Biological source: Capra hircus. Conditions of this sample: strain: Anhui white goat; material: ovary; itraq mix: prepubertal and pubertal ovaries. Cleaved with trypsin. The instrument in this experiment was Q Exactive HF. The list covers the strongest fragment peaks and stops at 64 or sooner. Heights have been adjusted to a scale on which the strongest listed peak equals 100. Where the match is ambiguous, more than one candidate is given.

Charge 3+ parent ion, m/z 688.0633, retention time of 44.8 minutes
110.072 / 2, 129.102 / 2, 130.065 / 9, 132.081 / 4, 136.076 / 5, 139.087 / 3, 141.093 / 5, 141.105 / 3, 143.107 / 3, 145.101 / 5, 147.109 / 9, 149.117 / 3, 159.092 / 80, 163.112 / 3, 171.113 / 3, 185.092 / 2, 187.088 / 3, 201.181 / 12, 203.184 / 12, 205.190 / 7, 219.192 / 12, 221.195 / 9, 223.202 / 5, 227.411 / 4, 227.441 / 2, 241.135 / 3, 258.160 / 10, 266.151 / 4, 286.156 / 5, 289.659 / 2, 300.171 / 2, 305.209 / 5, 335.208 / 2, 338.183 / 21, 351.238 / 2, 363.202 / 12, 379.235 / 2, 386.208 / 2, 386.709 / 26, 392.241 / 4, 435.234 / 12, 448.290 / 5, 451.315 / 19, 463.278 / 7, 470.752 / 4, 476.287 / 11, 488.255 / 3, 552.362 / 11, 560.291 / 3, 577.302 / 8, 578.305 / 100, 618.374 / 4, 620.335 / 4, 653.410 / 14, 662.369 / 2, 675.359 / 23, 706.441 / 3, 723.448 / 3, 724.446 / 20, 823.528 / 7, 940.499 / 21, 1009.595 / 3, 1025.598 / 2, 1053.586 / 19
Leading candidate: [+304.2054]-SADPPPAIWVATTK[+304.2054] [99%]
Modifications: an iTRAQ 8-plex tag on the N-terminus and an iTRAQ 8-plex tag on K14
Formula: C81[13C]14H152N22[15N]2O26
Share of listed intensity explained: 62%
Precursor neutral mass: 2061.168 Da
Order not fixed by the main ion series: P5-A7, W9-V10
Assignments:
578.305,b3
159.092,W immonium
675.359,b4
940.499,b7
724.446,y4
451.315,y1
1053.586,b8
653.410,y3
363.202,PPPA internal
476.287,PPPAI internal
552.362,y2
258.160,WV-CO internal
463.278,b2
286.156,WV internal
305.209,intact tag
266.151,PPA internal
392.241,b1
171.113,VA internal
1009.595,y6
560.291,b3-H2O
706.441,y4-H2O
379.235,PPAI internal
300.171,IW internal